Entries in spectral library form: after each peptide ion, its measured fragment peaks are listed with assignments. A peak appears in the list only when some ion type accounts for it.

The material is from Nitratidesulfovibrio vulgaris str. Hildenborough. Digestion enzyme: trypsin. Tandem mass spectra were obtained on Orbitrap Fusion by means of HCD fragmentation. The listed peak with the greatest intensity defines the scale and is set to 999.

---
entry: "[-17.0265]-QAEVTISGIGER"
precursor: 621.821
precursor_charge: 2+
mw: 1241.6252
mz_values: [102.055, 175.120, 183.077, 183.114, 201.124, 284.126, 312.120, 312.156, 330.168, 361.185, 383.194, 411.190, 474.269, 494.226, 512.238, 531.291, 607.313, 618.323, 731.408, 814.446, 832.456, 931.522]
intensity_values: [69, 138, 100, 43, 78, 65, 334, 30, 23, 184, 146, 121, 24, 539, 257, 352, 114, 939, 606, 31, 999, 61]
annotation: ["immonium E", "y(1)", "b(2)", "internal-VT-H2O", "internal-VT", "a(3)", "b(3)", "internal-EVT-H2O", "internal-EVT", "y(3)", "a(4)", "b(4)", "y(4)", "b(5)-H2O", "b(5)", "y(5)", "b(6)-H2O", "y(6)", "y(7)", "y(8)-H2O", "y(8)", "y(9)"]
ID confidence: 0.99

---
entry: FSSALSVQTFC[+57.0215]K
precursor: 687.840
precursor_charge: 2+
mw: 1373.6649
mz_values: [120.081, 207.114, 217.098, 235.109, 304.131, 307.145, 393.180, 454.212, 488.256, 555.264, 665.310, 683.321, 782.393, 869.422, 982.509, 1053.548, 1140.573]
intensity_values: [613, 309, 99, 122, 254, 119, 71, 89, 92, 229, 90, 100, 213, 999, 307, 229, 311]
annotation: ["immonium F", "a(2)", "b(2)-H2O", "b(2)", "b(3)-H2O", "y(2)", "b(4)", "y(3)", "b(5)-H2O", "y(4)", "y(5)-H2O", "y(5)", "y(6)", "y(7)", "y(8)", "y(9)", "y(10)"]
ID confidence: 0.99

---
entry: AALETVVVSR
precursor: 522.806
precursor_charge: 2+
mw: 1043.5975
mz_values: [115.087, 143.082, 175.120, 256.166, 262.152, 361.221, 442.764, 460.289, 559.359, 660.407, 771.438, 789.450, 902.535]
intensity_values: [115, 170, 226, 173, 115, 200, 67, 464, 380, 999, 222, 912, 315]
annotation: ["a(2)", "b(2)", "y(1)", "b(3)", "y(2)", "y(3)", "y(8)-H2O^2", "y(4)", "y(5)", "y(6)", "y(7)-H2O", "y(7)", "y(8)"]
ID confidence: 0.99